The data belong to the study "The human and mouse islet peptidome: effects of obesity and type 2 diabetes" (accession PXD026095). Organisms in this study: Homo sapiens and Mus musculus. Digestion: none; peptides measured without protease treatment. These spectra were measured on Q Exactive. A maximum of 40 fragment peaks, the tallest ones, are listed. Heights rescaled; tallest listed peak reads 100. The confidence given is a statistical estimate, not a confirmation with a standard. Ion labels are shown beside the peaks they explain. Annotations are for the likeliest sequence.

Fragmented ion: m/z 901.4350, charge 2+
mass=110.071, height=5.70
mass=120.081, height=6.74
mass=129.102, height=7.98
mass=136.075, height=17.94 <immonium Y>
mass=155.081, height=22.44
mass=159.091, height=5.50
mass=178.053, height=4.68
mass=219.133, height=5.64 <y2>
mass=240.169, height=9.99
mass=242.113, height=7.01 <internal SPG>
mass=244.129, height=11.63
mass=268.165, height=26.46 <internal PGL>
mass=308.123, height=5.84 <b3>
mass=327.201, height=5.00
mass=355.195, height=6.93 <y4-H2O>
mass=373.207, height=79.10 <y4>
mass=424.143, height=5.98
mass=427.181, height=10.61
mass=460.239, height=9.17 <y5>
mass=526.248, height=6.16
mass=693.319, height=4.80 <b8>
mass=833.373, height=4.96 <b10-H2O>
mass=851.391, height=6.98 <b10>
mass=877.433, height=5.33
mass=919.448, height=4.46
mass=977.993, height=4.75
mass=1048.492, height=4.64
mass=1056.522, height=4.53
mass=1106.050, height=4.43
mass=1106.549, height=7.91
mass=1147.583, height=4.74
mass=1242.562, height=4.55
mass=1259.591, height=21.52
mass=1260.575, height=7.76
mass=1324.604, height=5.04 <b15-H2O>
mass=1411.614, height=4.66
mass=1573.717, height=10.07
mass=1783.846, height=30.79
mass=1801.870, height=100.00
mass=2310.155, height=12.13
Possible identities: {"SGYAGGLSSAYGGLTSPGLS": "very likely, 90%"}
Formula: C78H120N20O29 | Calculated mass: 1800.8530 Da | Precursor error: +1.4 ppm | Intensity explained: 35% | Protein match: Keratin, type II cytoskeletal 8 (KRT8, P05787) | Protein positions: 417-436 | Neutral mass: 1800.855 Da | Residues the ladder does not order: S1-Y3, A4-S8, S9-A10, Y11-T15, P17-G18, L19-S20